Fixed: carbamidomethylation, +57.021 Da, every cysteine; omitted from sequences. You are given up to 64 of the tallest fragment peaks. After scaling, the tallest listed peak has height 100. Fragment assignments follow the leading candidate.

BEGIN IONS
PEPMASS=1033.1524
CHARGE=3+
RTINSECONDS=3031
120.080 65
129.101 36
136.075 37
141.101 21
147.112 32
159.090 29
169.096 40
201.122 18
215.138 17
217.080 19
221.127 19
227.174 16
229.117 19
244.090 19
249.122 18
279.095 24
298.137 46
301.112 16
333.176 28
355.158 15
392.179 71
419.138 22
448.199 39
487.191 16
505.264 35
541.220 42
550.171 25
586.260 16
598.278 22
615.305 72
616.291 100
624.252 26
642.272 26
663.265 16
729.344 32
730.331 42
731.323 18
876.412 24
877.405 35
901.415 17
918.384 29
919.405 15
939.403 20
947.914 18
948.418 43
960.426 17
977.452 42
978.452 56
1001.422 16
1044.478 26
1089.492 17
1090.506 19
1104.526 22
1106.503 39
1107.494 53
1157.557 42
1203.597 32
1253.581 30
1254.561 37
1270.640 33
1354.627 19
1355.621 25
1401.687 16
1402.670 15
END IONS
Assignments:
y1	147.112
y3	333.176
y6	615.305
y7	729.344
y8	876.412
y9	977.452
y10	1106.503
y11	1253.581
y12	1354.627
y18²⁺	947.914
y20²⁺	1090.506
b2	279.095
b3	392.179
b4	505.264
b9	1104.526
b10	1203.597
y1-H2O	129.101
y6-NH3	598.278
y9-NH3	960.426
y10-NH3	1089.492
y18-NH3²⁺	939.403
b8-NH3	901.415
int. PA-CO	141.101
int. PA	169.096
int. DL-CO	201.122
int. TF-CO	221.127
int. LL	227.174
int. DL	229.117
int. EGG	244.090
int. TF	249.122
int. PAE	298.137
int. NGE	301.112
int. PAEG	355.158
int. NGEW	487.191
int. PAEGGE	541.220
imm(F)	120.080
imm(Y)	136.075
imm(W)	159.090
y12 isotope	1355.621
Best hit: YDLLINGEWVPAEGGETFETFNPANGEK
Posterior probability: 0.99
Formula: C140H201N33O47
Backbone bonds with an ion: 15 of 27
Neutral mass: 3096.435 Da
Order taken from the database: Y1-D2, I5-E8, P11-E16, P23-N25, G26-E27

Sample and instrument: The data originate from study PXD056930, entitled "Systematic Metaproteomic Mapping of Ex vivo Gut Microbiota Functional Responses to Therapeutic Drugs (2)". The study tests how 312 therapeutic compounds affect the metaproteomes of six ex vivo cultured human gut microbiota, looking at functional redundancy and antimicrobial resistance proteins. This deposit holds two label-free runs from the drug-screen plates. Experimental condition: organism: human gut metagenome; material: feces (ex vivo cultured gut microbiota). Cleaved with trypsin. Setup: Orbitrap Exploris 480, HCD.